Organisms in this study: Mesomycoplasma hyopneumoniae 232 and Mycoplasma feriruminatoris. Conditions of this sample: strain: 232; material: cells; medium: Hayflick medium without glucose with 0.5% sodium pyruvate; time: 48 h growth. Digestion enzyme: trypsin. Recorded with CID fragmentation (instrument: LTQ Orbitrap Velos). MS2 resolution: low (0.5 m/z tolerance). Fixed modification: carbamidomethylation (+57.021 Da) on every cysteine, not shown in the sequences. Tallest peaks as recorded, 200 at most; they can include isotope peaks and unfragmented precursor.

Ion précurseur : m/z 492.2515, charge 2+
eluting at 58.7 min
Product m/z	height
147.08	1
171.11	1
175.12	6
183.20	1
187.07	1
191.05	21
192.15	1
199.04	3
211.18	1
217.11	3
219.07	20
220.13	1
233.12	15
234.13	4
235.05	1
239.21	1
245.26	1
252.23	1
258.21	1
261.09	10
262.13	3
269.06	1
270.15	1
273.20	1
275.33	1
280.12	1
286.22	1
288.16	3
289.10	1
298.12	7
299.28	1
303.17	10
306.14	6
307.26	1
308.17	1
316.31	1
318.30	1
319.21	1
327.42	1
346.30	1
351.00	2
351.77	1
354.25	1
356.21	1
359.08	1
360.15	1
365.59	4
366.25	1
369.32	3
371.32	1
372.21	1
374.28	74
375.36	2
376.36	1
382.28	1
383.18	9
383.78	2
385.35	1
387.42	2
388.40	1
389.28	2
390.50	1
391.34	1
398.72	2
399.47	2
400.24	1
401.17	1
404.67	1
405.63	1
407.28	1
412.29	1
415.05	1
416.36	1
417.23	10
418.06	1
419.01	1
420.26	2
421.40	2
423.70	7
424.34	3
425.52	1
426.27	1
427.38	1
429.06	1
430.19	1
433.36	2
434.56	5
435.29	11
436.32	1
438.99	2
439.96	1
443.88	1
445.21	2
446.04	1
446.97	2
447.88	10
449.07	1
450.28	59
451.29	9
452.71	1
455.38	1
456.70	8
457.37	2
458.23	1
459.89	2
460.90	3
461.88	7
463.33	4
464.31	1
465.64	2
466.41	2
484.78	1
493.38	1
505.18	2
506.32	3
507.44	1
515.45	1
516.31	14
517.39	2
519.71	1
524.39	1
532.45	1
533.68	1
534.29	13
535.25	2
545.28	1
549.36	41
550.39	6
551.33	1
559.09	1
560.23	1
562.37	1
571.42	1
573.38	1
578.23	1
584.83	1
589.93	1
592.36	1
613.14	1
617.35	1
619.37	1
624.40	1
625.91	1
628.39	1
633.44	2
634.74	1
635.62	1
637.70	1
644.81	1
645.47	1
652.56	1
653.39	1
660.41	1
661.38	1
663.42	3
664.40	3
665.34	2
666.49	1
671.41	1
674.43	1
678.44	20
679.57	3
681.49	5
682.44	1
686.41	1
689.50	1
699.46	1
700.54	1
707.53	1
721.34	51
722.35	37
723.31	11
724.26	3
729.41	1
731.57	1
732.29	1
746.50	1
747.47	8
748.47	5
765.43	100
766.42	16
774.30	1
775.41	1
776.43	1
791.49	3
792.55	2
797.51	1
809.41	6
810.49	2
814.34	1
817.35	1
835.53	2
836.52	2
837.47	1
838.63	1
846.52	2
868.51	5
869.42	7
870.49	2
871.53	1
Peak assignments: y1 at 175.12, y2 at 303.17, y3 at 450.28, y4 at 549.36, y5 at 678.44, y6 at 765.43, y6²⁺ at 383.18, y7²⁺ at 456.70, b2 at 219.07, b3 at 306.14, b4 at 435.29, b5 at 534.29, b6 at 681.49, b7 at 809.41, y6-H2O at 747.47, y6-H2O²⁺ at 374.28, y7-H2O²⁺ at 447.88, b3-H2O at 288.16, b4-H2O at 417.23, b5-H2O at 516.31, b6-H2O at 663.42, b7-H2O at 791.49, a2 at 191.05, a5 at 506.32, b4-H2O+i at 418.06, b4+i at 436.32, y3+i at 451.29, b5-H2O+i at 517.39, b5+i at 535.25, y4+i at 550.39, y5+i at 679.57, b6+i at 682.44, y6+i at 766.42, b7-H2O+i at 792.55, b7+i at 810.49
Shortlist:
#1 AFSEVFQR - 0.99
Modifications: none | Matched intensity: 60% | Bond coverage: 7 of 7 | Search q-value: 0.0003 | Protein match: DNA topoisomerase (ATP-hydrolyzing) (gyrB, Q601D2) | Organism: Mesomycoplasma hyopneumoniae | Order not fixed by the main ion series: none